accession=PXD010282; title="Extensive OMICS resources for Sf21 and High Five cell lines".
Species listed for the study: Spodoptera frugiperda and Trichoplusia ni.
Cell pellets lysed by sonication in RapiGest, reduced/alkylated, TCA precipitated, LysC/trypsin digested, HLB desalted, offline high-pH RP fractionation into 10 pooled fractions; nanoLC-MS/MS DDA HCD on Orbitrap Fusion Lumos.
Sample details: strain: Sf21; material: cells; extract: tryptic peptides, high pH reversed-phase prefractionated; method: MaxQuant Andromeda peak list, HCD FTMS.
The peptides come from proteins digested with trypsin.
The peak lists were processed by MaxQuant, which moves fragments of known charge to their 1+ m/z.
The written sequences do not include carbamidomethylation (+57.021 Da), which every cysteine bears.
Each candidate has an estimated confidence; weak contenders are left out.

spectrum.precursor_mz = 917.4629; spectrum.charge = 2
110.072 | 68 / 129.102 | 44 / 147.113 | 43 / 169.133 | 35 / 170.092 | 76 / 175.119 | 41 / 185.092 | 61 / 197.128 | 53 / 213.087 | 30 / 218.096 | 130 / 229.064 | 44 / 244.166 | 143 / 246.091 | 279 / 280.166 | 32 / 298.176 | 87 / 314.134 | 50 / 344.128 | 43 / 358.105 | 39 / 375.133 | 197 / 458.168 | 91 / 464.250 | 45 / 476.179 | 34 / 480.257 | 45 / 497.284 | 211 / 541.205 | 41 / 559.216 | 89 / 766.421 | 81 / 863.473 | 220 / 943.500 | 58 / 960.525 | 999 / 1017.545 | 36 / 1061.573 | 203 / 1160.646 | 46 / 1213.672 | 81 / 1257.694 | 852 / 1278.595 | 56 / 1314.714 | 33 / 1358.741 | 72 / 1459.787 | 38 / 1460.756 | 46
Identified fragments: 175.119 is y1 +R, 497.284 is y5, 766.421 is y8 +PAT, 863.473 is y9 +P, 960.525 is y10 +P, 1061.573 is y11 +T, 1160.646 is y12 +V, 1257.694 is y13 +P, 1358.741 is y14 +T, 1459.787 is y15 +T, 246.091 is b2 +NM, 375.133 is b3 +E, 476.179 is b4 +T, 480.257 is y5-NH3, 943.500 is y10-NH3, 229.064 is b2-NH3, 358.105 is b3-NH3, 458.168 is b4-H2O, 559.216 is b5-H2O, 218.096 is a2, 169.133 is internal PV-CO, 197.128 is internal PV, 280.166 is internal TPV-H2O, 298.176 is internal TPV, 464.250 is internal PPPAT
Peptide: NMETTPVTPPPATPPGAR [0.99]
PTMs: none
Theoretical neutral mass: 1832.9091 Da
Precursor mass error: +1.2 ppm
Intensity explained: 83%
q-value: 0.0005
Neutral mass: 1832.911 Da
Order taken from the database: N1-M2, P11-T13, P14-A17